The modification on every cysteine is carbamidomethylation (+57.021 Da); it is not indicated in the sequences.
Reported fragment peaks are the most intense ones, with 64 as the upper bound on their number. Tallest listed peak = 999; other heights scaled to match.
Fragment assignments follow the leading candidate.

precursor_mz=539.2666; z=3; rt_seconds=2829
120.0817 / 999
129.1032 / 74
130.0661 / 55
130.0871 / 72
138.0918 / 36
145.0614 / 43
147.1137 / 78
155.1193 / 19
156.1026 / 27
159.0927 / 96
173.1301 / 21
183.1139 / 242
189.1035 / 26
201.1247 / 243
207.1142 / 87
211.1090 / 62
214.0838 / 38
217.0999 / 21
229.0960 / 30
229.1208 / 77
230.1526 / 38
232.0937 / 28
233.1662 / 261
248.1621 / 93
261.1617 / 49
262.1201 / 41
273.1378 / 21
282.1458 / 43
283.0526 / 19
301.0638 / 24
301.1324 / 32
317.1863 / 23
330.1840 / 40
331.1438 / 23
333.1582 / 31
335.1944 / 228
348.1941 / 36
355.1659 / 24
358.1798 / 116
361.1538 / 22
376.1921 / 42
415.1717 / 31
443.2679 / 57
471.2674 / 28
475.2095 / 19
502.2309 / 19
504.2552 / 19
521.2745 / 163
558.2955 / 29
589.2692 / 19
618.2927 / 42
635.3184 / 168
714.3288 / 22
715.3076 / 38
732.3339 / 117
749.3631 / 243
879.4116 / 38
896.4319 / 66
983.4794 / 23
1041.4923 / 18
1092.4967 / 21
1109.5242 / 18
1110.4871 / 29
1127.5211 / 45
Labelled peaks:
y1 +K: 147.1137
y2 +T: 248.1621
y3 +S: 335.1944
y4 +W: 521.2745
y5 +N: 635.3184
y6 +N: 749.3631
y7 +F: 896.4319
y10 +SGS: 1127.5211
b2 +EV: 229.1208
b3 +F: 376.1921
y1-H2O: 129.1032
y1-NH3: 130.0871
y2-H2O: 230.1526
y3-H2O: 317.1863
y5-NH3: 618.2927
y6-NH3: 732.3339
y7-NH3: 879.4116
y10-NH3: 1110.4871
b2-H2O: 211.1090
b3-H2O: 358.1798
b4-H2O: 471.2674
b5-H2O: 558.2955
a2: 201.1247
a3: 348.1941
internal-SG: 145.0614
internal-SGS-H2O: 214.0838
internal-NN: 229.0960
internal-SGS: 232.0937
internal-FI-CO: 233.1662
internal-FI: 261.1617
internal-FN: 262.1201
internal-NW-CO: 273.1378
internal-NW: 301.1324
internal-NNW: 415.1717
imm. F: 120.0817
Top candidate: EVFISGSFNNWSTK
Match probability: 0.99
Modifications: none; Calculated mass: 1614.7678 Da; Matched intensity: 77%; Bond coverage: 10 of 13; Species: Homo sapiens; Observed mass: 1614.778 Da; Order not shown by the fragments: E1-V2, S5-S7

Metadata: Organism(s): Homo sapiens. Digestion protease: trypsin. Fragmentation was done with HCD.